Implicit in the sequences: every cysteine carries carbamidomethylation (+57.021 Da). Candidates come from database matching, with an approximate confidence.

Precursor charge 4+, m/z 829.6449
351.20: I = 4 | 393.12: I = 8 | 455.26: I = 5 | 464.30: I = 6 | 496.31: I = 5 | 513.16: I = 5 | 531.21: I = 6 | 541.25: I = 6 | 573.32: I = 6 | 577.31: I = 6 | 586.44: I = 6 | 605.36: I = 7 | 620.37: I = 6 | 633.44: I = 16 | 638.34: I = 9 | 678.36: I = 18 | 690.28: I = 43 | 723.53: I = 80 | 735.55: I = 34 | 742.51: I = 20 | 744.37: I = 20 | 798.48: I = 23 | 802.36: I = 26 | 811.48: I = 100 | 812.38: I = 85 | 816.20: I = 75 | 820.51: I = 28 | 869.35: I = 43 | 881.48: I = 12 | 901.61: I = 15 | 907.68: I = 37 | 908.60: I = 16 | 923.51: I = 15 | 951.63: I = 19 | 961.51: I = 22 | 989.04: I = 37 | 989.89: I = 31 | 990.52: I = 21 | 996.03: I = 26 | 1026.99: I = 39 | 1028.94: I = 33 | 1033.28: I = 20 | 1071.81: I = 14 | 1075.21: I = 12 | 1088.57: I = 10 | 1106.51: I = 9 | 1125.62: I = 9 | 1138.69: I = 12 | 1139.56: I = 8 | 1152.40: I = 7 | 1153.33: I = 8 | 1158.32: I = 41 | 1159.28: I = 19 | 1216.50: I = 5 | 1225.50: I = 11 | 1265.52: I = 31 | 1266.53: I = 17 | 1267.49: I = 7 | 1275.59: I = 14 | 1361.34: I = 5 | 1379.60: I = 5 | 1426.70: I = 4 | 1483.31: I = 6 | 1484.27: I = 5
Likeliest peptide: EAESCDCLQGFQLTHSLGGGTGSGMGTLLISK[+4.0251] (55%); EAESCDCLQGFQLTHSLGGGTGSGMGTLLLSK[+4.0251] (35%)
Mass alone cannot separate the I and L versions.
Marked peaks, assuming the first:
y3: 351.20
y4: 464.30
y6: 678.36
y7: 735.55
b14^2: 820.51
y9: 923.51
b17^2: 989.04
b24-H2O^2: 1216.50
b24^2 or y13: 1225.50
b28^2: 1426.70
b29^2: 1483.31

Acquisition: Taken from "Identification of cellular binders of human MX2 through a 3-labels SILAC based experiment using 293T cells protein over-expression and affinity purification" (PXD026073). Source species: Homo sapiens. Sample conditions: strain: 293T; material: cell lysate; extract: streptavidin affinity purification. Enzyme used for proteolysis: trypsin. Data acquired on LTQ Orbitrap Velos. Low-resolution MS/MS; allow 0.5 m/z on fragment masses.